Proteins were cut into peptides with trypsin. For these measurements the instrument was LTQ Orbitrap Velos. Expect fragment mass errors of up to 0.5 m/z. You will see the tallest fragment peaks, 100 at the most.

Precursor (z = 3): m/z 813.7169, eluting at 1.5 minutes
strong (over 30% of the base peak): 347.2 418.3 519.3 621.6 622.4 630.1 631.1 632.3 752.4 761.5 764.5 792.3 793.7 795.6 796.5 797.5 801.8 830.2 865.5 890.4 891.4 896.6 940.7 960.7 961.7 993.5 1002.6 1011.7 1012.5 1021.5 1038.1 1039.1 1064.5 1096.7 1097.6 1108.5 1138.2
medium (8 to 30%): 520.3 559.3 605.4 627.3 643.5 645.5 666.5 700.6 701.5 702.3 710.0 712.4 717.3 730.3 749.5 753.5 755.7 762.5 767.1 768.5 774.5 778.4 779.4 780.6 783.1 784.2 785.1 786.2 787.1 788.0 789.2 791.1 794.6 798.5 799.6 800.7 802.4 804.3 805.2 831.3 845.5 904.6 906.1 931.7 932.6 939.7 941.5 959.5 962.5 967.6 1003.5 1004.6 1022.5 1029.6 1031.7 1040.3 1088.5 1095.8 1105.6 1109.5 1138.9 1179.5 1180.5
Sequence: TEEQAASLEETAASMEELTATVK
Est. probability: 0.99
Modified residues: none | Chemical formula: C100H167N25O43S | Monoisotopic mass: 2438.1370 Da | Precursor error: -3.3 ppm | Share of listed intensity explained: 29% | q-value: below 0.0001 | Residues the ladder does not order: T1-A5, L8-E9, E10-A12, T21-K23
Matched peaks:
890.4,y8
418.3,y4
1011.7,b19^2
630.1,b6
519.3,y5
347.2,y3
761.5,y7
1108.5,y10
891.4,y8 iso1
632.3,y6
1021.5,y9
1002.6,b19-H2O^2
666.5,b13^2
717.3,b7
1088.5,b10 or b21-H2O^2
762.5,y7 iso1
959.5,b9
1179.5,y11
1109.5,y10 iso1
710.0,b14^2
559.3,b5
1022.5,y9 iso1
904.6,b17^2
520.3,y5 iso1
1180.5,y11 iso1